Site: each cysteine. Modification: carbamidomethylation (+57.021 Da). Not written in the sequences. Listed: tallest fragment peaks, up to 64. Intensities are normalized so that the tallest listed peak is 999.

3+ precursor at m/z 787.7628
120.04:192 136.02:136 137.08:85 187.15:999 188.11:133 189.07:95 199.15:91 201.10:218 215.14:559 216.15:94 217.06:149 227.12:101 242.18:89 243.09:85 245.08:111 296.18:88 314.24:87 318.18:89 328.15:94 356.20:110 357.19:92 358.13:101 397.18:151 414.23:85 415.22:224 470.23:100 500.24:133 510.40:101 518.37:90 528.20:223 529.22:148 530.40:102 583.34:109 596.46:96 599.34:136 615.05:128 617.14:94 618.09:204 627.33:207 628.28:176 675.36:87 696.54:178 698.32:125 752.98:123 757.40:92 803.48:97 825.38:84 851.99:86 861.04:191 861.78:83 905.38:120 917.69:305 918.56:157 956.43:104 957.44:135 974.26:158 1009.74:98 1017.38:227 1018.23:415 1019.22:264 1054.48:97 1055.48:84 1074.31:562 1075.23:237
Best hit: TIISLLDTISLHNDEISNNLK(+8) (confidence 99%)
Modifications: a heavy SILAC label on K21
Formula: C96[13C]6H173N25[15N]2O36
Precursor error: -0.5 ppm
Matched intensity: 42%
Backbone bonds with an ion: 11 of 20
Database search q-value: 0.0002
Protein: GTPase-activating protein BEM2/IPL2 (BEM2, P39960)
Residues: 529-549
Observed mass: 2360.267 Da
Order not fixed by the main ion series: T1-I2, I9-L11, N13-D14, E15-I16, S17-K21
Peaks accounted for:
| m/z | ion |
|---|---|
| 187.15 | a2 |
| 215.14 | b2 |
| 328.15 | b3 |
| 397.18 | b4-H2O |
| 415.22 | b4 |
| 510.40 | b5-H2O |
| 583.34 | y5 |
| 596.46 | y10++ |
| 696.54 | y6 or y12++ |
| 752.98 | y13++ |
| 803.48 | y14++ |
| 825.38 | y7 |
| 861.04 | y15++ |
| 917.69 | y16++ |
| 974.26 | y17++ |
| 1017.38 | y18++ |
| 1054.48 | y9 |
| 1074.31 | y19++ |

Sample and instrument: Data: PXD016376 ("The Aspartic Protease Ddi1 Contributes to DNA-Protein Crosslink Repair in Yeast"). This one is from Saccharomyces cerevisiae. The study asks whether the conserved aspartic protease Ddi1 helps repair DNA-protein crosslinks in budding yeast. Chromatin from yeast lacking WSS1 and DDI1, complemented with either wild-type DDI1 or the protease-dead ddi1-D220A and treated with hydroxyurea, was compared by SILAC proteomics. Chromatin pellets in 8 M urea, reduced/alkylated, Benzonase plus LysC then trypsin digestion, C18 desalting; 50 cm C18 nano-LC (nLC1000) on Orbitrap Fusion, HCD/EThcD fragmentation, ion-trap MS/MS, SILAC quantification. Recorded for this sample: material: chromatin fraction. The sample was digested using trypsin. The instrument in this experiment was Orbitrap Fusion; ions were fragmented by HCD. MS2 resolution: low (0.5 m/z tolerance).